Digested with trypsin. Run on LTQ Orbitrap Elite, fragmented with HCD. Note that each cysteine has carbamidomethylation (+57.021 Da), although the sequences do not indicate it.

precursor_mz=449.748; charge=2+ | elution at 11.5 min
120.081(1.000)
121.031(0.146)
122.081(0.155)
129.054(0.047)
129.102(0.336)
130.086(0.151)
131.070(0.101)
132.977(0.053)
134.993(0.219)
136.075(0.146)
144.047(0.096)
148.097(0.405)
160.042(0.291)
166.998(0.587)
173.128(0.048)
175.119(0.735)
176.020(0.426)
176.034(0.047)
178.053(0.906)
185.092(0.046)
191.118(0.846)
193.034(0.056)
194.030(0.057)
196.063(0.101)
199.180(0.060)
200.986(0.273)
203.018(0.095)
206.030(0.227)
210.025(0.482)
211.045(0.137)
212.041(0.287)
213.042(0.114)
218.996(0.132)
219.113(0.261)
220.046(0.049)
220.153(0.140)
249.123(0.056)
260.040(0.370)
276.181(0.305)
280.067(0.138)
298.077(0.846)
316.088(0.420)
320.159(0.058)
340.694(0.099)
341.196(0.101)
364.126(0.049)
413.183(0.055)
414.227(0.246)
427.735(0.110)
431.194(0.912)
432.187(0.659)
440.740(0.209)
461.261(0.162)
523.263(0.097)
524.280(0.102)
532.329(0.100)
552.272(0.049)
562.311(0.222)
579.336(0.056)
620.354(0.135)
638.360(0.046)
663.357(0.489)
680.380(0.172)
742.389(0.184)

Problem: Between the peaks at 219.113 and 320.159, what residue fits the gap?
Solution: Observed difference: 101.046. Matching residue: threonine (T). Residue mass: 101.048.

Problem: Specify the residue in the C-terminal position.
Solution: It is arginine (R).

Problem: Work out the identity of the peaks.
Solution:
y1	175.119
y4	579.336
y5	680.380
y5++	340.694
y6++	414.227
b2	219.113
b3	320.159
y3-NH3	461.261
y4-NH3	562.311
y5-NH3	663.357
a2	191.118
precursor-H2O++	440.740
imm F	120.081

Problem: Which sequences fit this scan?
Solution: {"AFTTFRR": "85%"}

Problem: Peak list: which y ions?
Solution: y1, y4, y5 and y6.